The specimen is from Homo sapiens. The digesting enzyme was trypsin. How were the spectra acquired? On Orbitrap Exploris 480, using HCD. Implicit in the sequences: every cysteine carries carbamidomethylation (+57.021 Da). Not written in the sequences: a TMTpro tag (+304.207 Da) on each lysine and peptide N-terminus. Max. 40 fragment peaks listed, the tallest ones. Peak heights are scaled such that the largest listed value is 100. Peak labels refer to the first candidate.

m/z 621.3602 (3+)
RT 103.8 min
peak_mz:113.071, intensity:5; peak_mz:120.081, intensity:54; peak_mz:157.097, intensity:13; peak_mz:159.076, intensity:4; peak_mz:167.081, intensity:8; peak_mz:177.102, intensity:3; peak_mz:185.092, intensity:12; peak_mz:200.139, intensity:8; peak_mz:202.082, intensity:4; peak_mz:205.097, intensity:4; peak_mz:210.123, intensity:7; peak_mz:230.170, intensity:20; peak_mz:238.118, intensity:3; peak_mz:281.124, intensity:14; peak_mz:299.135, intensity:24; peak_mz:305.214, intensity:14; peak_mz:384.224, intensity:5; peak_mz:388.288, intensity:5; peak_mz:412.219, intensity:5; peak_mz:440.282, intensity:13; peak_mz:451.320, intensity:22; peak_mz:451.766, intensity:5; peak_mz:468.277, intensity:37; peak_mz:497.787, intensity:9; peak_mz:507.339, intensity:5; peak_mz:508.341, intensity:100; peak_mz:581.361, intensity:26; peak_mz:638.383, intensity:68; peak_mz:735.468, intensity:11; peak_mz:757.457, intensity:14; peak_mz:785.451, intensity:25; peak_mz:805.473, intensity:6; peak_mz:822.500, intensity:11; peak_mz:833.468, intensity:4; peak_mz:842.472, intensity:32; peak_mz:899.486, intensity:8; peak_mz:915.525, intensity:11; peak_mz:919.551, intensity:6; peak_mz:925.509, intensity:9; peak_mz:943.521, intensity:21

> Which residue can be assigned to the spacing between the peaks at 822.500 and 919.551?
The peaks are 97.051 apart, matching proline (P) with residue mass 97.053.

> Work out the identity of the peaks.
451.320 -> y_1 +K; 508.341 -> y_2 +G; 735.468 -> y_4 +NL; 822.500 -> y_5 +S; 919.551 -> y_6 +P; 468.277 -> b_1 +Y; 581.361 -> b_2 +L; 638.383 -> b_3 +G; 785.451 -> b_4 +F; 842.472 -> b_5 +G; 943.521 -> b_6 +T; 805.473 -> y_5-NH3; 451.766 -> y_6-NH3++; 925.509 -> b_6-H2O; 440.282 -> a_1; 757.457 -> a_4; 915.525 -> a_6; 157.097 -> internal-PS-CO; 159.076 -> internal-GT; 167.081 -> internal-PS-H2O; 177.102 -> internal-GF-CO; 185.092 -> internal-PS; 202.082 -> internal-SN; 205.097 -> internal-GF; 281.124 -> internal-PSN-H2O; 299.135 -> internal-PSN; 412.219 -> internal-PSNL; 120.081 -> imm. F; 305.214 -> intact tag

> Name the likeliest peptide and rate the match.
YLGFGTPSNLGK
Estimated probability: 0.99

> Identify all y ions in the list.
y1, y2, y4, y5 and y6.